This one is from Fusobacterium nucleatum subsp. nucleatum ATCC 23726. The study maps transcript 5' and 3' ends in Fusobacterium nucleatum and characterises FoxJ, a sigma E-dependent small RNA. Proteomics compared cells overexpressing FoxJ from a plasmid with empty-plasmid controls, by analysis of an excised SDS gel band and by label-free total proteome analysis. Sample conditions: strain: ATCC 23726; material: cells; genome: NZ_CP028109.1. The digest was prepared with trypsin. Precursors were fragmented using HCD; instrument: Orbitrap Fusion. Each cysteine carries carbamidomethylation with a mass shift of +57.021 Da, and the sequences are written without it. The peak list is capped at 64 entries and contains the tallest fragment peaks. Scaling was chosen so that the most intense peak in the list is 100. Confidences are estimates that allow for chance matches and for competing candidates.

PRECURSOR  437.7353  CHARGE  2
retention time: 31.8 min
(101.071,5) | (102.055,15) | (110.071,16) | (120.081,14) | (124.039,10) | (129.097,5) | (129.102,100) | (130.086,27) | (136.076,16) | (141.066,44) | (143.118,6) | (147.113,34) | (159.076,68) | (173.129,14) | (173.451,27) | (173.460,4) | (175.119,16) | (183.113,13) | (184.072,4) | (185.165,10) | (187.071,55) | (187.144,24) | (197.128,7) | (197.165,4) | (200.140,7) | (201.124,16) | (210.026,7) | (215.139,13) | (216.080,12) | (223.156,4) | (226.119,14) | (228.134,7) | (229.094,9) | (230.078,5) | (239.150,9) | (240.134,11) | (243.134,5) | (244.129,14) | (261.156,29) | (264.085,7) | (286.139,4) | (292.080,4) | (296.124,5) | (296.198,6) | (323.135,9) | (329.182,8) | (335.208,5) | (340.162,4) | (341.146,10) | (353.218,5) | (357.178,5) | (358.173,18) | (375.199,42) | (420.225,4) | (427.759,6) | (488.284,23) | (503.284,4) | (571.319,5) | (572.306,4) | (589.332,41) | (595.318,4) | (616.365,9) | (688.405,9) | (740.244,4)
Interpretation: GEVTINNK [very high, 99%]
Modified residues: none
Precursor error: +0.5 ppm
Backbone bonds with an ion: 6 of 7
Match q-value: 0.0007
Source protein: Outer membrane autotransporter barrel domain protein (HMPREF0397_1639, D5REK4)
Protein's organism: Fusobacterium nucleatum
Annotated peaks:
102.055	imm. E
129.102	y1-18
130.086	y1-17
147.113	y1
159.076	a2
187.071	b2
244.129	y2-17
261.156	y2
286.139	b3
329.182	internal TIN
358.173	y3-17
375.199	y3
488.284	y4
571.319	y5-18
572.306	y5-17
589.332	y5
688.405	y6